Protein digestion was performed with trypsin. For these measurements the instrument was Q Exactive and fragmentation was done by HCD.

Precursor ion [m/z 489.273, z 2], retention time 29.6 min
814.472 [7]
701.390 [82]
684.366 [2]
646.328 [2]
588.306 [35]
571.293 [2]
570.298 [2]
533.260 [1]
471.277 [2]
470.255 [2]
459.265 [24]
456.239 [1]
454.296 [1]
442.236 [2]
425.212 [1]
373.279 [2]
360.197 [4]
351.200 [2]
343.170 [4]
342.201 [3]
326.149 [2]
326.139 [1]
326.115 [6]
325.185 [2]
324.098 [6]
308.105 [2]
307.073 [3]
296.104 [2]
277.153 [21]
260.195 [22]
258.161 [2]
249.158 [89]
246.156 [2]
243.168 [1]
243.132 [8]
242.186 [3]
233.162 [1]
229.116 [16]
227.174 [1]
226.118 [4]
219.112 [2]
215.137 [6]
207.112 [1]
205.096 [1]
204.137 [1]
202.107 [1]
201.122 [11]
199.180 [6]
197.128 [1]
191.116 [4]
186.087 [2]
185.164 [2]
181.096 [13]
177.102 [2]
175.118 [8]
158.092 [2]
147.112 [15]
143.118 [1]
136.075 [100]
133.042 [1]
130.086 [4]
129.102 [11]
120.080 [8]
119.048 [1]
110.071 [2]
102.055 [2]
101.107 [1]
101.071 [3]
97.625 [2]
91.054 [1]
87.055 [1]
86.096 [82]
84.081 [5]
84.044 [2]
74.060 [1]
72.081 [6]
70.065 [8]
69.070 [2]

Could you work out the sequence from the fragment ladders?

For precursor m/z 489.273 and charge 2+: neutral mass 976.531 Da.

Stepping through the y ions from the C-terminus, beginning from water plus a proton (19.018):
y1 175.118: +156.100 = R
y2 246.156: +71.038 = A
y3 360.197: +114.041 = N
y4 459.265: +99.068 = V
y5 588.306: +129.041 = E
y6 701.390: +113.084 = L/I
y7 814.472: +113.082 = L/I
From the last y ion to the whole peptide (MH+): 163.07 = Y

The match is YIIEVNAR (calculated mass 976.534 Da). The steps do not tell L from I, so the letters chosen there are not shown by the ladders.

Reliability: confident, 99%
Assignments:
72.081: imm(V)
84.044: imm(E-H2O)
86.096: imm(L/I)
87.055: imm(N)
102.055: imm(E)
136.075: imm(Y)
158.092: y1-NH3
175.118: y1
186.087: int NA
199.180: int II-CO
201.122: int EV-CO
215.137: int IE-CO
227.174: int II
229.116: int EV
243.132: int IE
246.156: y2
249.158: a2
277.153: b2
342.201: int IEV
343.170: y3-NH3
351.200: y6 2+
360.197: y3
442.236: y4-NH3
456.239: int IEVN
459.265: y4
570.298: y5-H2O
588.306: y5
684.366: y6-NH3
701.390: y6
814.472: y7